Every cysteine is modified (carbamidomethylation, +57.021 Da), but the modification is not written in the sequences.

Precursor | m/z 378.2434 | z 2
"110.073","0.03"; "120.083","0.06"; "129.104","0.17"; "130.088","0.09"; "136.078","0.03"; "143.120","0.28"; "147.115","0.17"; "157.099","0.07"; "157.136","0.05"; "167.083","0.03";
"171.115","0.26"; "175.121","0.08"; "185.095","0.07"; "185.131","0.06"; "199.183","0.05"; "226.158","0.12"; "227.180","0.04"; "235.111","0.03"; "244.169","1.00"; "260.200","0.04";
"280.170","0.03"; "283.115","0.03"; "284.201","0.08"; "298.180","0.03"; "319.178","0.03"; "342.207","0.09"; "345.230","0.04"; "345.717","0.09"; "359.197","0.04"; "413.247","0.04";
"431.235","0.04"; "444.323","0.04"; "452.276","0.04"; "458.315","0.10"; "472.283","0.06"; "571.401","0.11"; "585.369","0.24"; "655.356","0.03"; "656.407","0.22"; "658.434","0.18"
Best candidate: VALLDPK
Assignment confidence: 0.99
PTMs: none | Calculated monoisotopic mass: 754.4589 Da | Matched intensity: 72% | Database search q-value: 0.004 | Protein match: Large ribosomal subunit protein uL24 (rplX, A0A1D2JVC5) | Residues: 68-74 | Species: Brochothrix thermosphacta | Measured neutral mass: 754.472 Da | Peptide ends: one end was not made by the enzyme
Peak labels: 147.115 (y1+) | 244.169 (y2+) | 359.197 (y3+) | 472.283 (y4+) | 585.369 (y5+) | 656.407 (y6+) | 171.115 (b2+) | 284.201 (b3+) | 129.104 (y1-H2O+) | 130.088 (y1-NH3+) | 226.158 (y2-H2O+) | 143.120 (a2+) | 157.136 (internal AL-CO) | 185.131 (internal AL) | 199.183 (internal LL-CO) | 227.180 (internal LL) | 342.207 (internal LLD) | 413.247 (internal ALLD)

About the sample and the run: Peptides were produced with trypsin as the protease. Which instrument and fragmentation? Q Exactive HF-X and HCD.